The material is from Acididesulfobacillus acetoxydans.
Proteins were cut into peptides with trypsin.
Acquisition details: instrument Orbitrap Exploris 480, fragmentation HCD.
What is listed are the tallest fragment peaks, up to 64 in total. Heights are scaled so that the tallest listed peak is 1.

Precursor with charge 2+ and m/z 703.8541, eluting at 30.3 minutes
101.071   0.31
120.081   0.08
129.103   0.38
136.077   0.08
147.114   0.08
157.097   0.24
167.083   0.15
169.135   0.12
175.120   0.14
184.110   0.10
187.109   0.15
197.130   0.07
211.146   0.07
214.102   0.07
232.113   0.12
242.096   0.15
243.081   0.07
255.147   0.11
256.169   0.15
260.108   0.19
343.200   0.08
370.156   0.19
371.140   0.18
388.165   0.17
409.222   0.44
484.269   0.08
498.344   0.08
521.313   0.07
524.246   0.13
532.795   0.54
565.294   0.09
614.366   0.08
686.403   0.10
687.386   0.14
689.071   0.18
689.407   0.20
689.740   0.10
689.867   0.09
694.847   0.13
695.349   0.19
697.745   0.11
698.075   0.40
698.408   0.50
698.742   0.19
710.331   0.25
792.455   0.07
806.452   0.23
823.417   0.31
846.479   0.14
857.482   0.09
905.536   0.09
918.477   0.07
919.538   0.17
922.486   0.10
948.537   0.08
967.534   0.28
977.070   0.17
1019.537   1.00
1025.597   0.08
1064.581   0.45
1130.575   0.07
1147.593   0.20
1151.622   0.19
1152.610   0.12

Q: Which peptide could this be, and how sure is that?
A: QMQPVLWDYRA
Posterior probability: 99%

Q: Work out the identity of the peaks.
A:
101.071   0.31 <a1>
120.081   0.08 <unassigned>
129.103   0.38 <unassigned>
136.077   0.08 <immonium Y>
147.114   0.08 <unassigned>
157.097   0.24 <unassigned>
167.083   0.15 <unassigned>
169.135   0.12 <unassigned>
175.120   0.14 <unassigned>
184.110   0.10 <unassigned>
187.109   0.15 <unassigned>
197.130   0.07 <unassigned>
211.146   0.07 <unassigned>
214.102   0.07 <unassigned>
232.113   0.12 <a2>
242.096   0.15 <b2-H2O>
243.081   0.07 <b2-NH3>
255.147   0.11 <unassigned>
256.169   0.15 <unassigned>
260.108   0.19 <b2>
343.200   0.08 <unassigned>
370.156   0.19 <b3-H2O>
371.140   0.18 <b3-NH3>
388.165   0.17 <b3>
409.222   0.44 <y3>
484.269   0.08 <unassigned>
498.344   0.08 <unassigned>
521.313   0.07 <unassigned>
524.246   0.13 <y4>
532.795   0.54 <unassigned>
565.294   0.09 <y9-H2O 2+>
614.366   0.08 <unassigned>
686.403   0.10 <unassigned>
687.386   0.14 <unassigned>
689.071   0.18 <unassigned>
689.407   0.20 <unassigned>
689.740   0.10 <unassigned>
689.867   0.09 <unassigned>
694.847   0.13 <p-H2O 2+>
695.349   0.19 <p-NH3 2+>
697.745   0.11 <unassigned>
698.075   0.40 <unassigned>
698.408   0.50 <unassigned>
698.742   0.19 <unassigned>
710.331   0.25 <y5>
792.455   0.07 <unassigned>
806.452   0.23 <unassigned>
823.417   0.31 <y6>
846.479   0.14 <unassigned>
857.482   0.09 <unassigned>
905.536   0.09 <unassigned>
918.477   0.07 <unassigned>
919.538   0.17 <unassigned>
922.486   0.10 <y7>
948.537   0.08 <unassigned>
967.534   0.28 <unassigned>
977.070   0.17 <unassigned>
1019.537   1.00 <y8>
1025.597   0.08 <unassigned>
1064.581   0.45 <unassigned>
1130.575   0.07 <y9-NH3>
1147.593   0.20 <y9>
1151.622   0.19 <unassigned>
1152.610   0.12 <unassigned>
Likely interfering peptide: GVVSPPYSVNFLK (2+, m/z 703.89): y1 147.114, b2 157.097, b3 256.169, b4 343.200, y4 521.313, y8 967.534, y9 1064.581, y10 1151.622